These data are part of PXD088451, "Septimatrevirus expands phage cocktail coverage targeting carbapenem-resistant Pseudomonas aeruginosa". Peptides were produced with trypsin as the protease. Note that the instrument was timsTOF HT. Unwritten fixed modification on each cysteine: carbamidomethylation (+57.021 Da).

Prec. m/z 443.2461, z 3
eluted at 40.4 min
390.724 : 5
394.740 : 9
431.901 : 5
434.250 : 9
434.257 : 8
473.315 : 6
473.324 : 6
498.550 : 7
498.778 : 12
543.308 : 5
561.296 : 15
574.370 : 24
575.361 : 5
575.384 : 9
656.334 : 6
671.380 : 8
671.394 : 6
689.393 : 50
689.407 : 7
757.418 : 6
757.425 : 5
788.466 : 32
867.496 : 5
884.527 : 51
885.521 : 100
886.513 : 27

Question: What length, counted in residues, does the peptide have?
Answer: 12 residues in total.

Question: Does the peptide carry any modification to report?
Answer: No, none to report.

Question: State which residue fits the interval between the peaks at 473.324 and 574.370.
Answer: They sit 101.046 apart, and that matches threonine (T) (residue mass 101.048).

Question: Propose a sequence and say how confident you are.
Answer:
1) LEAEPVDTGLRK	99%

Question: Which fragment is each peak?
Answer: 473.32 is y4 | 574.37 is y5 | 689.39 is y6 | 788.47 is y7 | 394.74 is y7²⁺ | 885.52 is y8 | 543.31 is y10²⁺ | 671.38 is y6-H2O | 867.50 is y8-H2O | 434.26 is y8-H2O²⁺ | 498.78 is y9-H2O²⁺

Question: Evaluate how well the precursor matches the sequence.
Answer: The error is +1.6 ppm, given a calculated m/z of 443.2454.

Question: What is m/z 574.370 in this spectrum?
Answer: The ion at m/z 574.370 is y5, corresponding to the last 5 residues (TGLRK), charge 1+.